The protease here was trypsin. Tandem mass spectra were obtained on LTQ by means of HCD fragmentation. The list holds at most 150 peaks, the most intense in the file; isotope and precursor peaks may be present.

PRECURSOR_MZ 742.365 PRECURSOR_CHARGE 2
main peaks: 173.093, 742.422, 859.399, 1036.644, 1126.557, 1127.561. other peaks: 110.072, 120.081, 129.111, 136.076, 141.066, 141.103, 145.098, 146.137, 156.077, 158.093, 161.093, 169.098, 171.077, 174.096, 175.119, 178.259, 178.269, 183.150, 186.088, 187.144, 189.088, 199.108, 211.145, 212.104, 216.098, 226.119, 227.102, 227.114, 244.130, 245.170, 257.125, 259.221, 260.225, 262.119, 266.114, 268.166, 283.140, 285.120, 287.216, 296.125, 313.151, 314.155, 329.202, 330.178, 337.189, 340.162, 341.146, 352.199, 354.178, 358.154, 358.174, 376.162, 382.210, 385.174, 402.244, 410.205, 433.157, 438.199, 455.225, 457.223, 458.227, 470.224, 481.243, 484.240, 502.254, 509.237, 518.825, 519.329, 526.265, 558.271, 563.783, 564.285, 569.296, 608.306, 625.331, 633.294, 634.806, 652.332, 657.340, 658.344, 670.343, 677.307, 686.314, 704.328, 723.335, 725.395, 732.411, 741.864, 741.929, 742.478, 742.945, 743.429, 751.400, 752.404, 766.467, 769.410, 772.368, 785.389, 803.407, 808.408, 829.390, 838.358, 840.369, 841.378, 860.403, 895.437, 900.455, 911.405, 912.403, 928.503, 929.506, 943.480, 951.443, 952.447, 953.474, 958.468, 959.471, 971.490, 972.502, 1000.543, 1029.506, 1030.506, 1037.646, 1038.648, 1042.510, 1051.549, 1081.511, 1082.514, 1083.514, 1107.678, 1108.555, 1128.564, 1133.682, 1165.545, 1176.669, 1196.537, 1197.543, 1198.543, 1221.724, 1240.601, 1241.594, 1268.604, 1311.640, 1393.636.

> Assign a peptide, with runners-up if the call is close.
{"TAANPAVSDVTVMAH": "99%"}

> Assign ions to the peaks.
110.072 = imm(H) | 141.103 = int(PA-CO) | 145.098 = a(2) | 156.077 = y(1) | 158.093 = int(AN-CO) | 169.098 = int(PA) | 173.093 = b(2) | 174.096 = b(2) isotope | 186.088 = int(AN) | 212.104 = int(NP) | 226.119 = b(3)-H2O | 227.114 = y(2) | 244.130 = b(3) | 257.125 = int(AAN) | 268.166 = int(PAV) | 283.140 = int(ANP) | 330.178 = a(4) | 340.162 = b(4)-H2O | 341.146 = b(4)-NH3 | 354.178 = int(AANP) | 358.154 = y(3) | 358.174 = b(4) | 382.210 = int(NPAV) | 438.199 = b(5)-NH3 | 455.225 = b(5) | 457.223 = y(4) | 458.227 = y(4) isotope | 470.224 = int(PAVSD) | 509.237 = b(6)-NH3 | 526.265 = b(6) | 558.271 = y(5) | 563.783 = y(11)(2+) | 564.285 = y(11)(2+) isotope | 569.296 = int(PAVSDV) | 608.306 = b(7)-NH3 | 625.331 = b(7) | 657.340 = y(6) | 658.344 = y(6) isotope | 772.368 = y(7) | 859.399 = y(8) | 860.403 = y(8) isotope | 958.468 = y(9) | 959.471 = y(9) isotope | 1029.506 = y(10) | 1030.506 = y(10) isotope | 1240.601 = y(12) | 1241.594 = y(12) isotope | 1311.640 = y(13)

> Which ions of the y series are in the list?
y1, y2, y3, y4, y5, y6, y7, y8, y9, y10, y11, y12 and y13.

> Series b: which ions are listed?
b2, b3, b4, b5, b6 and b7.

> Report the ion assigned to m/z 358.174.
The signal at m/z 358.174 corresponds to b(4), namely the first 4 residues (TAAN), charge 1+.

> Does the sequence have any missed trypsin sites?
None present.